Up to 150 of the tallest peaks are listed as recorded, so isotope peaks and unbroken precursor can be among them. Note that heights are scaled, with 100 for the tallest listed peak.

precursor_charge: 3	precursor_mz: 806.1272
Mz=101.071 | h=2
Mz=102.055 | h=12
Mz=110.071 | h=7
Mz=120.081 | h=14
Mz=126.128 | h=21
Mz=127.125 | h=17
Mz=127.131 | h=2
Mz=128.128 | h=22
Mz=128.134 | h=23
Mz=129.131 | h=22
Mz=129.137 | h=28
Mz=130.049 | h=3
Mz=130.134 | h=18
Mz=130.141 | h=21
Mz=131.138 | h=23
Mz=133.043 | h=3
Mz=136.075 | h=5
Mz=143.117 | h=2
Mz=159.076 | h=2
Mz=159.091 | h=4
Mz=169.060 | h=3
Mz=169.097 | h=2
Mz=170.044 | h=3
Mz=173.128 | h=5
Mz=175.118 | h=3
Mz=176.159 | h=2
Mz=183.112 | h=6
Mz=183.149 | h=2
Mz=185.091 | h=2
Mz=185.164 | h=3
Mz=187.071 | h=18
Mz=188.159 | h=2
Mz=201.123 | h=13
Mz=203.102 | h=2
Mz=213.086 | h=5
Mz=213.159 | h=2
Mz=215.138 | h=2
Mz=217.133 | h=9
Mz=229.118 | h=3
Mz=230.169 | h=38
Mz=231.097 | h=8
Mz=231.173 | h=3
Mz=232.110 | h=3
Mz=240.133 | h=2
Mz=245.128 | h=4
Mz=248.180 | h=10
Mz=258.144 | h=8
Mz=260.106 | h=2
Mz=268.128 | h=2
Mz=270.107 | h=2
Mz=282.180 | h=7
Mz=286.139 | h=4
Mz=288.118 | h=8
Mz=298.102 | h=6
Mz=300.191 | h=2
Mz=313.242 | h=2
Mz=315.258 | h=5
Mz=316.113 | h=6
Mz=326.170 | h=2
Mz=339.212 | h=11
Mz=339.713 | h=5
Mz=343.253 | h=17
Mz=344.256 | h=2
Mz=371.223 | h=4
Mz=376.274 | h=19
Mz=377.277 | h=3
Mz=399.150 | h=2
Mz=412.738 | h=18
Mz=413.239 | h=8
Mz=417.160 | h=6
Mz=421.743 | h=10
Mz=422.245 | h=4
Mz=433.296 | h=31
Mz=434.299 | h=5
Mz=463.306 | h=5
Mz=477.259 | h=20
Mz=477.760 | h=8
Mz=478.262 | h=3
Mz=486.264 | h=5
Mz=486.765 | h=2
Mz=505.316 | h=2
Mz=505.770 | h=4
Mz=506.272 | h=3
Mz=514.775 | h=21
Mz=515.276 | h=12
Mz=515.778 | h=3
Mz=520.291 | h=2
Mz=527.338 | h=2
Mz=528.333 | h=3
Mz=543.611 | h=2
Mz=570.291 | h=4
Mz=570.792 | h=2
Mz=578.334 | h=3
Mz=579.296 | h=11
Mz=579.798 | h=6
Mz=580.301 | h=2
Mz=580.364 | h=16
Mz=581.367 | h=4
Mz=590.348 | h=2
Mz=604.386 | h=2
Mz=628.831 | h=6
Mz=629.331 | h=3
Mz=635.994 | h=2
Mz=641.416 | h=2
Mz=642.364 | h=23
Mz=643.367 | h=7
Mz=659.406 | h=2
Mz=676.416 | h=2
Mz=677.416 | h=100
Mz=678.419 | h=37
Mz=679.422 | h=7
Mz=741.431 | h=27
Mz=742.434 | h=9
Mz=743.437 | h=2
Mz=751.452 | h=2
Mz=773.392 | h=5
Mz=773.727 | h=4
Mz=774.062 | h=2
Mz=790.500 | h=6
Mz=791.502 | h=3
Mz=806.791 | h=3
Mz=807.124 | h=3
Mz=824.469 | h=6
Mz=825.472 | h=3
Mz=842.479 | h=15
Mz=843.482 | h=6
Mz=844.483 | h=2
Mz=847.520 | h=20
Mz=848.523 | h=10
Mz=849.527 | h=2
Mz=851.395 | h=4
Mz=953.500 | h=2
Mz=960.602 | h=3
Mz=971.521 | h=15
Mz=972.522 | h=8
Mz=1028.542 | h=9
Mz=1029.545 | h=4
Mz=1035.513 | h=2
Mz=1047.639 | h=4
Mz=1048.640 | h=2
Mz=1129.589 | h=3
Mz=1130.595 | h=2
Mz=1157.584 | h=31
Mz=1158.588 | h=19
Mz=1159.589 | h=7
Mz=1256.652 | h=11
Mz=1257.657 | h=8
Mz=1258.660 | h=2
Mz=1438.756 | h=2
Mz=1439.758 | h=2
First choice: (+229.16)-LPSDVTEGEVISLGLPFGK(+229.16), secure, 99%
Theoretical neutral mass: 2415.3667 Da; Explained intensity: 77%; Cleavages seen: 17 of 18; Taxon: Mus musculus; Measured neutral mass: 2415.360 Da; Order not fixed by the main ion series: P2-S3
Fragment annotation: 376.274 y1+, 433.296 y2+, 580.364 y3+, 677.416 y4+, 339.212 y4++, 790.500 y5+, 847.520 y6+, 960.602 y7+, 1047.639 y8+, 343.253 b1+, 527.338 b3+, 642.364 b4+, 741.431 b5+, 842.479 b6+, 971.521 b7+, 1028.542 b8+, 1157.584 b9+, 1256.652 b10+, 659.406 y4-H2O+, 824.469 b6-H2O+, 1438.756 b12-H2O+, 315.258 a1+, 1129.589 a9+, 159.076 int. EG-CO, 169.060 int. EG-H2O, 173.128 int. VT-CO, 183.112 int. VT-H2O, 185.091 int. PS, 185.164 int. VI-CO, 187.071 int. EG, 201.123 int. VT, 203.102 int. TE-CO, 213.086 int. TE-H2O, 213.159 int. VI, 217.133 int. PF-CO, 229.118 int. EV, 231.097 int. TE, 240.133 int. SLG-H2O, 245.128 int. PF, 258.144 int. SLG, 268.128 int. GEV-H2O, 270.107 int. TEG-H2O, 282.180 int. VIS-H2O, 286.139 int. GEV, 288.118 int. TEG, 298.102 int. EGE-H2O, 300.191 int. VIS, 316.113 int. EGE, 417.160 int. TEGE, 102.055 imm(E), 120.081 imm(F), 230.169 whole tag, 126.128 reporter, 127.125 reporter, 127.131 reporter, 128.128 reporter, 128.134 reporter, 129.131 reporter, 129.137 reporter, 130.134 reporter, 130.141 reporter, 131.138 reporter, 231.173 whole tag isotope, 339.713 y4++ isotope, 344.256 b1+ isotope, 377.277 y1+ isotope, 434.299 y2+ isotope, 581.367 y3+ isotope, 643.367 b4+ isotope, 678.419 y4+ isotope, 679.422 y4+ 2nd isotope, 742.434 b5+ isotope, 743.437 b5+ 2nd isotope, 791.502 y5+ isotope, 825.472 b6-H2O+ isotope, 843.482 b6+ isotope, 844.483 b6+ 2nd isotope, 848.523 y6+ isotope, 849.527 y6+ 2nd isotope, 972.522 b7+ isotope, 1029.545 b8+ isotope, 1048.640 y8+ isotope, 1130.595 a9+ isotope, 1158.588 b9+ isotope, 1159.589 b9+ 2nd isotope, 1257.657 b10+ isotope, 1258.660 b10+ 2nd isotope, 1439.758 b12-H2O+ isotope

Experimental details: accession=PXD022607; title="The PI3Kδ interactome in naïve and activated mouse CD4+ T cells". The sample was sourced from Mus musculus. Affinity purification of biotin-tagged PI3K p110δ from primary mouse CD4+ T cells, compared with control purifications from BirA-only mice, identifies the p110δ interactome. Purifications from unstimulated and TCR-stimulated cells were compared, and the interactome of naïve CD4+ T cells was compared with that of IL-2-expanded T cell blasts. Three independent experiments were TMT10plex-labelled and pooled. Digestion protease: trypsin. Note that the data were acquired on Q Exactive Plus with HCD fragmentation.